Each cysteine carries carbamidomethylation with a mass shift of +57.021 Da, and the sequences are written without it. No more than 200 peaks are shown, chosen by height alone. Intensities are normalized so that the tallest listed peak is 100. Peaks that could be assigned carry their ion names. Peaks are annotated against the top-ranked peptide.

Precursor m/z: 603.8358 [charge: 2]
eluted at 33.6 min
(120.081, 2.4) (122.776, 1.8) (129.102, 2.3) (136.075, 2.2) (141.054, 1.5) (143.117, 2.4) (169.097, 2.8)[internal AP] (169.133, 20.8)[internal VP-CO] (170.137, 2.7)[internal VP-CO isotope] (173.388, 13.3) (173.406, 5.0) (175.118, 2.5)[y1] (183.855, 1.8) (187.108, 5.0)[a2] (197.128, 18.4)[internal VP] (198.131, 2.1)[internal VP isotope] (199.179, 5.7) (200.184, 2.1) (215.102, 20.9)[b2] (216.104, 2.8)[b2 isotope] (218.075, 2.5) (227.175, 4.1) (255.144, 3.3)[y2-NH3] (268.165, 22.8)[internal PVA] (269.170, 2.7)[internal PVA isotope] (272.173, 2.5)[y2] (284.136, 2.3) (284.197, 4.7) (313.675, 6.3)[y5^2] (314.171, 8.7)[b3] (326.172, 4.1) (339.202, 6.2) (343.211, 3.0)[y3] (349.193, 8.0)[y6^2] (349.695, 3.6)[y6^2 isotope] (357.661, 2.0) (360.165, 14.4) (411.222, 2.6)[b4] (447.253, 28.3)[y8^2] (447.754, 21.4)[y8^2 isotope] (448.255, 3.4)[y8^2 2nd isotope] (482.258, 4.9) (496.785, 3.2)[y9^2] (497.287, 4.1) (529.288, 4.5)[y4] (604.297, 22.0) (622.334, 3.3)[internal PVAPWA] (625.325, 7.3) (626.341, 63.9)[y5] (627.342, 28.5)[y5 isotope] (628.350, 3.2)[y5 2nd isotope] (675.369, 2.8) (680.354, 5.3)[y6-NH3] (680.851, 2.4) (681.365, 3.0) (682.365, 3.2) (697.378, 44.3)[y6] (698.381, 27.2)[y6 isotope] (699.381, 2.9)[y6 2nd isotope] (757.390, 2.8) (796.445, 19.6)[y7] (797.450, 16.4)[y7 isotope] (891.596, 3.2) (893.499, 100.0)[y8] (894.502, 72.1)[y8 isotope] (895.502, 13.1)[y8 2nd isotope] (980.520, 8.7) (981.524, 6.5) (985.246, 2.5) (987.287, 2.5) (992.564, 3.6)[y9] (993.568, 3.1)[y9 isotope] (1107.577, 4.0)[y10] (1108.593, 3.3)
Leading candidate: VDVPVAPWAPR [secure]
PTMs: none | Elemental formula: C57H87N15O14 | Cleavages seen: 10 of 10 | Organism: Ferrimicrobium acidiphilum | Residues whose order the peaks leave open: none

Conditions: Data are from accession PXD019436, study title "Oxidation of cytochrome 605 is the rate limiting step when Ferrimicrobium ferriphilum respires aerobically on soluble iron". Sample: Ferrimicrobium acidiphilum DSM 19497. Digestion: trypsin. Run on Orbitrap Fusion, fragmented with HCD.